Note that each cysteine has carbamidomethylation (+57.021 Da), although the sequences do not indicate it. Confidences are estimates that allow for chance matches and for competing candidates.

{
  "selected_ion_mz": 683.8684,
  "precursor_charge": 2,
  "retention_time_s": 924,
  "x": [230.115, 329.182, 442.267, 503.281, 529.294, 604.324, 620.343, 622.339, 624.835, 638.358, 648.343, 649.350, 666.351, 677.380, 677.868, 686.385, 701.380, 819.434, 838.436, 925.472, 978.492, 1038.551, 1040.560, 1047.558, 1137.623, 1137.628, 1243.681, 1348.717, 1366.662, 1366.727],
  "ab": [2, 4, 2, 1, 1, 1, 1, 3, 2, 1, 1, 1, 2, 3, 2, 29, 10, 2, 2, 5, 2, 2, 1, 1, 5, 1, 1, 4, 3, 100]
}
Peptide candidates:
- TQVLSHPTGGIEK 99%
PTMs: none | Monoisotopic mass: 1365.7252 Da | Precursor error: -2.2 ppm | Intensity explained: 72% | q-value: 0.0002 | From protein: Pseudouridine synthase (Amuc_0242, B2UMD6) | Location: 130-142 | Protein's organism: Akkermansia muciniphila | Measured neutral mass: 1365.722 Da
Ions assigned: b_2 = 230.115 | b_3 = 329.182 | b_4 = 442.267 | y_5 = 503.281 | b_5 = 529.294 | y_6 = 604.324 | y_12-17^2+ = 624.835 | a_6 = 638.358 | b_6-18 = 648.343 | b_6 = 666.351 | y_7 = 701.380 | y_8 = 838.436 | y_9 = 925.472 | b_10 = 978.492 | y_10 = 1038.551 | y_11 = 1137.628 | parent = 1366.727

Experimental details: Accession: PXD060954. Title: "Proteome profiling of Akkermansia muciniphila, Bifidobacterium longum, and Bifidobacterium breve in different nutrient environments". This one is from Akkermansia muciniphila ATCC BAA-835. Sample details: strain: ATCC BAA-835; treatment: monoculture; medium: BHI base medium; material: cell pellet; time: 24 h. Proteins were cut into peptides with trypsin. Spectra were acquired on timsTOF Pro.